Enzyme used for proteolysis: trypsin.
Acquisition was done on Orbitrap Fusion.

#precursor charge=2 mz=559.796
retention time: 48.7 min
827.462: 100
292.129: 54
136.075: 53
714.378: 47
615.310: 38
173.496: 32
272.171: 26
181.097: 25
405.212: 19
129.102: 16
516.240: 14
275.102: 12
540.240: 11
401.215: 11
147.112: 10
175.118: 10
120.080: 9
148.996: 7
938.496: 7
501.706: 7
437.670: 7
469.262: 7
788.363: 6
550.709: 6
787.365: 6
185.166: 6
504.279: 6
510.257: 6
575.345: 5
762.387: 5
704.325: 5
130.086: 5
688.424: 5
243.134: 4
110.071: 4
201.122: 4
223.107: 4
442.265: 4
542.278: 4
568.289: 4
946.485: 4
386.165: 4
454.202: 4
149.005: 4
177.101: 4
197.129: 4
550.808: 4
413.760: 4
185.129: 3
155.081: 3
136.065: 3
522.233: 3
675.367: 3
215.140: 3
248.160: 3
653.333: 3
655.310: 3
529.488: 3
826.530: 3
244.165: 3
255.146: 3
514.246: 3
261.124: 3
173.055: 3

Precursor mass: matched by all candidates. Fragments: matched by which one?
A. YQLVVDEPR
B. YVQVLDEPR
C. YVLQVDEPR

Result: A, YQLVVDEPR.

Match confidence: near certain
Peak assignments: 827.462 [y7] | 292.129 [b2] | 136.075 [Y immonium] | 714.378 [y6] | 615.310 [y5] | 272.171 [y2] | 405.212 [b3] | 516.240 [y4] | 275.102 [b2-17] | 401.215 [y3] | 175.118 [y1] | 938.496 [y8-17] | 469.262 [y8-18^2] | 504.279 [b4] | 255.146 [y2-17]